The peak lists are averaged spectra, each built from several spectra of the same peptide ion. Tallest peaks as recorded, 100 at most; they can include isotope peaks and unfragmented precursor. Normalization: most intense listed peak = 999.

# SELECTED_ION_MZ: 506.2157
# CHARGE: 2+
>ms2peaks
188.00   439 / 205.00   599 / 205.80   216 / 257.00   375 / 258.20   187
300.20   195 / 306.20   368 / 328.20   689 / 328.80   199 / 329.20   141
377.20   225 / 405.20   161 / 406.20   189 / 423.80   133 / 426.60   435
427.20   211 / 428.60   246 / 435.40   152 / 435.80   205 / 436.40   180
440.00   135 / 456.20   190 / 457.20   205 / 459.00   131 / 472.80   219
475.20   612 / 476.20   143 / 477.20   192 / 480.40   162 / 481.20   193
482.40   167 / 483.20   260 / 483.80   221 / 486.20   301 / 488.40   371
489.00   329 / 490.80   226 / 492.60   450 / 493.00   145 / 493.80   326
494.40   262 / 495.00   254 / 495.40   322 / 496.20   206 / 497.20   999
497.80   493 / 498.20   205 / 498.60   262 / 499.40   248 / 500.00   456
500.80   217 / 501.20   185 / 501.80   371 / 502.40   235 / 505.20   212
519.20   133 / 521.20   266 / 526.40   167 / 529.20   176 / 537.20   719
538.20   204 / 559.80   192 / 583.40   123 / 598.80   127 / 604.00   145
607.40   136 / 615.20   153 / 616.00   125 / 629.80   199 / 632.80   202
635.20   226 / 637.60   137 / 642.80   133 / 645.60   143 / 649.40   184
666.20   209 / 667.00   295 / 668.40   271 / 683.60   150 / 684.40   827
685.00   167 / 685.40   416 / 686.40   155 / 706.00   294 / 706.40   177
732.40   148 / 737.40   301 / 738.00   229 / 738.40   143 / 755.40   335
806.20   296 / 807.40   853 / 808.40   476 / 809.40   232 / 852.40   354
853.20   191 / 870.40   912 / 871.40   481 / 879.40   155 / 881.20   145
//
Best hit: [+42.0106]-VDAFC[+57.0215]ATW
P(correct): 0.99
Mods: acetylation on the N-terminus and carbamidomethylation on C5 | Formula: C46H62N10O14S | Calculated monoisotopic mass: 1010.4168 Da
Identified fragments:
  497.20 precursor-H2O(2+)
  870.40 y7
  807.40 b7
  684.40 y5
  537.20 y4
  328.20 b3
  475.20 b4
  205.00 y1
  871.40 y7 M+1
  808.40 b7 M+1
  306.20 y2
  755.40 y6
  635.20 b5
  377.20 y3
  538.20 y4 M+1
  300.20 a3
  706.40 b6
  476.20 b4 M+1
  519.20 y4-H2O

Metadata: The material is from Danio rerio. Ion dissociation was performed by CID. Fragments were measured at unit resolution, so match them within 0.5 m/z.